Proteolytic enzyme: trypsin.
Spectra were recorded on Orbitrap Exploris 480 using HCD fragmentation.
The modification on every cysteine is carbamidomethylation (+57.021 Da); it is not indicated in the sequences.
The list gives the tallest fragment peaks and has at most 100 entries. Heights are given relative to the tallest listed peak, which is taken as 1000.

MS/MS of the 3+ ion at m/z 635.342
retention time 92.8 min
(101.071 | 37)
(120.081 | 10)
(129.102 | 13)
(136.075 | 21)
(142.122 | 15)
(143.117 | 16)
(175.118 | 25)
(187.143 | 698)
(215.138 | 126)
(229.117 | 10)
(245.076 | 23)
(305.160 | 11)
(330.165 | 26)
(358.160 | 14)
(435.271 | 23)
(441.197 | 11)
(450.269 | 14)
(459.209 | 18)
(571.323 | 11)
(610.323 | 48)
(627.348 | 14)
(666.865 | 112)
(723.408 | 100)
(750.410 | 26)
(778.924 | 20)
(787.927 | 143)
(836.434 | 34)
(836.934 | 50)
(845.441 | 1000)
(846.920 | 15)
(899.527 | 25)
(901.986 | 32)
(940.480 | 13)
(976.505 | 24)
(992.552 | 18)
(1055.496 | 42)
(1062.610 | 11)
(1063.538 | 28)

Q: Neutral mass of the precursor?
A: Applying (m/z − 1.00728) × 3 yields 1903.004 Da.

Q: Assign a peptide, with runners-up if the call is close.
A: TIDELLRSPEDSIIFR (prob. 0.99)

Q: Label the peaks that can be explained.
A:
175.118 → y1+
435.271 → y3+
750.410 → y6+
976.505 → y8+
1063.538 → y9+
610.323 → y10++
666.865 → y11++
723.408 → y12++
787.927 → y13++
845.441 → y14++
901.986 → y15++
215.138 → b2+
330.165 → b3+
459.209 → b4+
305.160 → y2-NH3+
778.924 → y13-H2O++
836.434 → y14-H2O++
836.934 → y14-NH3++
441.197 → b4-H2O+
187.143 → a2+
229.117 → int ID
245.076 → int DE
358.160 → int IDE
120.081 → imm(F)

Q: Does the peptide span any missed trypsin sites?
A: Total missed: 1 (after R7).

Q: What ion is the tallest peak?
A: What appears at m/z 845.441 is y14++, namely the last 14 residues (DELLRSPEDSIIFR), charge 2+.